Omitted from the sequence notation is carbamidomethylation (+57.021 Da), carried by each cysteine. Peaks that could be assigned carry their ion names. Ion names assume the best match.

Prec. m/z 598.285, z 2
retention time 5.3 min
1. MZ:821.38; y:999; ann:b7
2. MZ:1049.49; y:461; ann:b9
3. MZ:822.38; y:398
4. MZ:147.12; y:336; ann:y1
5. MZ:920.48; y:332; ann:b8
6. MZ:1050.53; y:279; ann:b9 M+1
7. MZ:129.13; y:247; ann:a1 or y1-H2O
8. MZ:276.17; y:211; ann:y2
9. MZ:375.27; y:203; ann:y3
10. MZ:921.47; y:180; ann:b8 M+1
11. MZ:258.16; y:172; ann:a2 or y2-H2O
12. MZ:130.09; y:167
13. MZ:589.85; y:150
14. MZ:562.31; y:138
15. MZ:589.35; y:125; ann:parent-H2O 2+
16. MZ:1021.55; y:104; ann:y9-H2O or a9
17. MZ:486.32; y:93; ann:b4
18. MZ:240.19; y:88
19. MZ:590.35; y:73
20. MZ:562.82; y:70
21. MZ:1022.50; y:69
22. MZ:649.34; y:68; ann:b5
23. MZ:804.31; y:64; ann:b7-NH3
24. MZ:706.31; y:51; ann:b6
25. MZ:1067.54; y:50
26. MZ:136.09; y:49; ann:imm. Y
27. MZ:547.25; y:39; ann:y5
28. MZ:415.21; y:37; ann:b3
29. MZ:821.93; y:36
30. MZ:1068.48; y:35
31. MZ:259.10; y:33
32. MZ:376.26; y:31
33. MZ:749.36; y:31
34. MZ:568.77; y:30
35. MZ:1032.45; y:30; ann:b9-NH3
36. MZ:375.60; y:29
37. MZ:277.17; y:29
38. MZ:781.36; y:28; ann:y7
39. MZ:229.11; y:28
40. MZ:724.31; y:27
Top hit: REEAYGDVEK
Confidence: 99%
Competing matches: none
Calculated mass: 1194.5517 Da; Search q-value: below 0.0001; Protein's organism: Nitrosopumilus maritimus; Observed mass: 1194.555 Da

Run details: The material is from Nitrosopumilus maritimus SCM1. Experimental condition: strain: SCM1; material: whole cells; medium: trace metal clean medium with 1 mM ammonia. Cleavage enzyme: trypsin. The measurements were made on Orbitrap Fusion. Fragment masses are of low resolution, good to about 0.5 m/z.